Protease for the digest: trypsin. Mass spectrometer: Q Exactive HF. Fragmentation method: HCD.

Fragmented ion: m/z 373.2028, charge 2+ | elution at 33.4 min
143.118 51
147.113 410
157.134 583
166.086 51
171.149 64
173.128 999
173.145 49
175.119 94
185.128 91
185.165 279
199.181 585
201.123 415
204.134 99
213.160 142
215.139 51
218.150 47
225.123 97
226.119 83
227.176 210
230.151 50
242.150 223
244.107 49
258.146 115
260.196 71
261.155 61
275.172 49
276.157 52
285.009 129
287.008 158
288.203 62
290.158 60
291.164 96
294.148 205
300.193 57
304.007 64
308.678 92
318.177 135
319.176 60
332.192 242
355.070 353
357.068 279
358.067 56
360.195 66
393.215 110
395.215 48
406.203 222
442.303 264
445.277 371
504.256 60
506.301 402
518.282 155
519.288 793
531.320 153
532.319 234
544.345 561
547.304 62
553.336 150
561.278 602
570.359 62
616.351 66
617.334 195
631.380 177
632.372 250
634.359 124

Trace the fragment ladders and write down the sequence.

Charge 2+ and m/z 373.2028 put the neutral mass of the precursor at 744.391 Da.

y ladder as read from the C-terminus, with water plus a proton (19.018) as the base:
y1 147.113: +128.095 = K
y2 261.155: +114.042 = N
y3 318.177: +57.022 = G
y4 504.256: +186.079 = W
y5 561.278: +57.022 = G
Interval from the last y ion to the full peptide (MH+): 184.12 = a mass that would fit A + L/I

Take a proton (1.007) as the start and read the b series from the N-terminus:
b2 185.128: +184.121 = a mass that would fit A + L/I
b3 242.150: +57.022 = G

Result: (184.121 Da)GWGNK, incomplete where a mass is shown.

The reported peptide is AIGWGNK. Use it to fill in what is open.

184.121 Da is AI, whose residues add up to 184.121.
Total: 744.392 Da calculated, 744.391 Da from the precursor.

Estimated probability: 99%
Peak labels:
y1	147.113
a2	157.134
b2	185.128
b3	242.150
y2	261.155
y3	318.177
y4	504.256
y5	561.278